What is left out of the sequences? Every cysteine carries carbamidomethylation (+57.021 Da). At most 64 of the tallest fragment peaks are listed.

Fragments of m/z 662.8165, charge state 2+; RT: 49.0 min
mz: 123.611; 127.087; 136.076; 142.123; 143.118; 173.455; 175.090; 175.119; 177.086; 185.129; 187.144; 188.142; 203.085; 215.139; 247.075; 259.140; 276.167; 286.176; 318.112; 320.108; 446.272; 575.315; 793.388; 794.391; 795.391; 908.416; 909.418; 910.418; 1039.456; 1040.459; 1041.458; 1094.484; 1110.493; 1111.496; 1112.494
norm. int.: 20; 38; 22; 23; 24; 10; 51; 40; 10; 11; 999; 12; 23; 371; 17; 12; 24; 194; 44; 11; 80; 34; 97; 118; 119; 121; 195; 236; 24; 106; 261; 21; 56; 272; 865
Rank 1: TIAMDMSEGLTR - 99%
Mods: none | Molecular formula: C53H93N15O20S2 | Monoisotopic mass: 1323.6163 Da | Intensity explained: 48% | Cleavages seen: 8 of 11 | Neutral mass: 1323.618 Da
Marked peaks: 175.12 (y1), 276.17 (y2), 446.27 (y4), 575.32 (y5), 793.39 (y7), 908.42 (y8), 1039.46 (y9), 1110.49 (y10), 215.14 (b2), 286.18 (b3), 259.14 (y2-17), 187.14 (a2), 175.09 (AM-28 internal), 185.13 (IA internal), 203.09 (AM internal), 247.08 (MD internal), 318.11 (AMD internal)

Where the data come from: Organisms in this study: Sulfurospirillum multivorans and Sulfurospirillum cavolei NBRC 109482. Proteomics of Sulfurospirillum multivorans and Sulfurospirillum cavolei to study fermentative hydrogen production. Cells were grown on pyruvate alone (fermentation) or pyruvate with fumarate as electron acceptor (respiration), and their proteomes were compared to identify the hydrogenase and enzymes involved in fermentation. Cells lysed by bead mill; crude extract run briefly into SDS gel, band excised, reduced, alkylated, trypsin digested, ZipTip desalted; nano-LC C18 90 min gradient, Orbitrap Fusion DDA with HCD. Sample details: material: cells; extract: crude extract, short SDS gel cleanup. The digestion used trypsin. Instrument: Orbitrap Fusion, HCD.